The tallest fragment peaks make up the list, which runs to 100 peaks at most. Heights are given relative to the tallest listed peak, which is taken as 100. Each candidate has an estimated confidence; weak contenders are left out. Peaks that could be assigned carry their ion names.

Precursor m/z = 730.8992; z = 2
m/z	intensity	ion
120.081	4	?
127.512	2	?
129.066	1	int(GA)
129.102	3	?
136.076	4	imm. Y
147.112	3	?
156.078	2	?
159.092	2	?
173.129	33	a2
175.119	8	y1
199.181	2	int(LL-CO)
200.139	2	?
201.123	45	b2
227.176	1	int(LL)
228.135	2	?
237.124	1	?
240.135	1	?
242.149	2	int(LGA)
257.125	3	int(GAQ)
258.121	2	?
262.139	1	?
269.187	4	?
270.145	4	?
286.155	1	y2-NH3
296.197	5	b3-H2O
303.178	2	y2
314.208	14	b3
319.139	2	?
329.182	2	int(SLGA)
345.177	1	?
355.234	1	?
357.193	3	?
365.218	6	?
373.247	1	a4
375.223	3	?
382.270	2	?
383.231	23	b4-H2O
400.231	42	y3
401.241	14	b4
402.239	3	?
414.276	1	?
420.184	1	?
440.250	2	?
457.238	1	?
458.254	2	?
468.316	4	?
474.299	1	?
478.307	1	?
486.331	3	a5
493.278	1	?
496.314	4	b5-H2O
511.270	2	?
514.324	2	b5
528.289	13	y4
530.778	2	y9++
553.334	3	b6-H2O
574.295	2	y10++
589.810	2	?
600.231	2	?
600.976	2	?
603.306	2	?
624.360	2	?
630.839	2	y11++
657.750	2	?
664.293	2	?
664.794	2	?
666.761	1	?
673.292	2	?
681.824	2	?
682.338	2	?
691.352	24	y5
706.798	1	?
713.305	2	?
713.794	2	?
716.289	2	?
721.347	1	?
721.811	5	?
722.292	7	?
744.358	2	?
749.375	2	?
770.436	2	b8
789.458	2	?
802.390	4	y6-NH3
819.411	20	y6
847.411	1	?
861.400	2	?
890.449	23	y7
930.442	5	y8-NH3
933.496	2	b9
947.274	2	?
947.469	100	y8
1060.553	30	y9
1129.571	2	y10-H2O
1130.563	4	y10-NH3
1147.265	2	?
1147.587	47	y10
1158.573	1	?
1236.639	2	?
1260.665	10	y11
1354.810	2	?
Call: SLLSLGAQYQPQR
Conf.: 99%
Other candidates: none close
Molecular formula: C64H105N19O20
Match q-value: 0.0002
Protein match: Protein-lysine 6-oxidase (Lox, P28301)
Protein's organism: Mus musculus
Neutral mass: 1459.784 Da
Cleavage: one end was not made by the enzyme

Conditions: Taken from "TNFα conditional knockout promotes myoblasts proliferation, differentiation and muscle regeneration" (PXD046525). The origin of the sample is Mus musculus. Conditions of this sample: material: primary myoblasts; genotype: floxed control (Tnf flox); time: 2 days differentiation; extract: cytoplasmic protein fraction. Protease used: trypsin. Spectra from Orbitrap Exploris 480, fragmentation method HCD.